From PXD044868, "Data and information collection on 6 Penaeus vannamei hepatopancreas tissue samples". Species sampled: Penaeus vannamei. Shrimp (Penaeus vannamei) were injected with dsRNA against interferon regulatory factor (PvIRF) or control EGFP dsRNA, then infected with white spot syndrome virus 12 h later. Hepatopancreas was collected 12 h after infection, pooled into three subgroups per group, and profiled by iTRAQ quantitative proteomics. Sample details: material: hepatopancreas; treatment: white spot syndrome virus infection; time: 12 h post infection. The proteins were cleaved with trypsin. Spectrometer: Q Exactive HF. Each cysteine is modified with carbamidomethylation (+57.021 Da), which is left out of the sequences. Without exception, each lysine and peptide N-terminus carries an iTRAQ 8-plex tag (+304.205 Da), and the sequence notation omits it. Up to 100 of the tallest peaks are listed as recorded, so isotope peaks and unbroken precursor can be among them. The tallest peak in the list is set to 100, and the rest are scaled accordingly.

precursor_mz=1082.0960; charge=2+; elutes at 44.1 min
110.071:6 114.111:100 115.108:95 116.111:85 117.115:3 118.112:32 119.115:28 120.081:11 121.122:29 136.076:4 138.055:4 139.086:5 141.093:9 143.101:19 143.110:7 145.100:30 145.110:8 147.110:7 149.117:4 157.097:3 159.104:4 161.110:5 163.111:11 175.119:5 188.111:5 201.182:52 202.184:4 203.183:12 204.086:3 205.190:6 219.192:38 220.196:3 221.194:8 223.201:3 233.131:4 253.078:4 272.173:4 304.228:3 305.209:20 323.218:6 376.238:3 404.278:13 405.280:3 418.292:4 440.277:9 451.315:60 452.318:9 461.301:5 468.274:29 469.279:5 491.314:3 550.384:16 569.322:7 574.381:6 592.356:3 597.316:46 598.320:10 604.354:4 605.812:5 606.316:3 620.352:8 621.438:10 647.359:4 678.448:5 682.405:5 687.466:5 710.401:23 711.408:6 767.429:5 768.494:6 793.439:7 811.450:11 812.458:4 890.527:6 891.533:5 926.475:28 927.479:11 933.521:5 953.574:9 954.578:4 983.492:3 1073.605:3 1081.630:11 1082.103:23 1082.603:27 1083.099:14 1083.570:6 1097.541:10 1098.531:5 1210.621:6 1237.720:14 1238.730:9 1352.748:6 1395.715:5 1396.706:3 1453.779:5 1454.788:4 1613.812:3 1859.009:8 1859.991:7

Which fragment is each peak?
114.111 [reporter ion], 115.108 [reporter ion], 116.111 [reporter ion], 117.115 [reporter ion], 118.112 [reporter ion], 119.115 [reporter ion], 121.122 [reporter ion], 136.076 [Imm-Y], 440.277 [a1], 451.315 [y1], 452.318 [y1+i], 468.274 [b1], 469.279 [b1+i], 550.384 [y2], 569.322 [a2], 597.316 [b2], 598.320 [b2+i], 682.405 [a3], 710.401 [b3], 711.408 [b3+i], 768.494 [y4], 793.439 [b4-H2O], 811.450 [b4], 812.458 [b4+i], 926.475 [b5], 927.479 [b5+i], 953.574 [y7], 954.578 [y7+i], 983.492 [b6], 1082.103 [p(2+)], 1082.603 [p(2+)+i], 1083.099 [p(2+)+2i], 1097.541 [b7], 1210.621 [b8], 1237.720 [y10], 1238.730 [y10+i], 1352.748 [y11], 1395.715 [b11], 1453.779 [y12], 1454.788 [y12+i], 1613.812 [b13]

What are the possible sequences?
YEITN[+0.9840]GNIGGAFAVK
Probability: 0.99

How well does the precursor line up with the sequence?
m/z (calc) = 1082.0989; error = -2.7 ppm.

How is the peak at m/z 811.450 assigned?
Peak at m/z 811.450, assigned b4: the first 4 residues (YEIT), charge 1+.

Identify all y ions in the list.
y1, y2, y4, y7, y10, y11 and y12.

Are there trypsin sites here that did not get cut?
There are none.